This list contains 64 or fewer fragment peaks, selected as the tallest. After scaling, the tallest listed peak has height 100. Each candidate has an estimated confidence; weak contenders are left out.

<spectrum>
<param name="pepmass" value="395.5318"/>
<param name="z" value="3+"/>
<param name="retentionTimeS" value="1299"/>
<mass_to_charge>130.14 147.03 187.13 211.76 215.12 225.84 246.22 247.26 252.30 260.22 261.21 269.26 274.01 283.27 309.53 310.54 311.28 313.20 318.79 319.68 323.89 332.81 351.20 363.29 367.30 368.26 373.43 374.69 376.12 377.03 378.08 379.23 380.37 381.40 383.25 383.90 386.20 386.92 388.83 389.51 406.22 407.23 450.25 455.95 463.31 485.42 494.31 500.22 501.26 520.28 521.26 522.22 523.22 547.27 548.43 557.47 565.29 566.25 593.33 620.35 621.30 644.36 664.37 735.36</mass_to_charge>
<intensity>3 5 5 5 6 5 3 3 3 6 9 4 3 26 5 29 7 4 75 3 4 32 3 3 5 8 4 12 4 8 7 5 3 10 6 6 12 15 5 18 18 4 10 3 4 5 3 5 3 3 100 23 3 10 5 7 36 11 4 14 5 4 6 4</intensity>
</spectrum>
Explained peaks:
y1 +K	147.03
y2 +V	246.22
y3 +C(+57.02)	406.22
y4 +D	521.26
y4²⁺	261.21
y5 +V	620.35
y5²⁺	310.54
y6 +D	735.36
y6²⁺	368.26
b5	450.25
b6 +D	565.29
b6²⁺	283.27
b7 +V	664.37
b7²⁺	332.81
y1-NH3	130.14
b6-H2O	547.27
b8-H2O²⁺	381.40
prec-H2O³⁺	389.51
y3 M+1	407.23
y4 M+1	522.22
b6-H2O M+1	548.43
b6 M+1	566.25
y5 M+1	621.30
Putative IDs:
#1 AGHLADVDC(+57.02)VK - 99%
PTMs: carbamidomethylation on C9
Explained intensity: 59%
Backbone bonds with an ion: 6 of 10
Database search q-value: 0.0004
Order not fixed by the main ion series: A1-A5

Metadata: Recorded for this sample: run type: standard; material: synthetic tryptic peptide pool. Instrument and fragmentation method: Orbitrap Fusion ETD, CID. Expect fragment mass errors of up to 0.5 m/z. These are synthetic peptides, not a digest.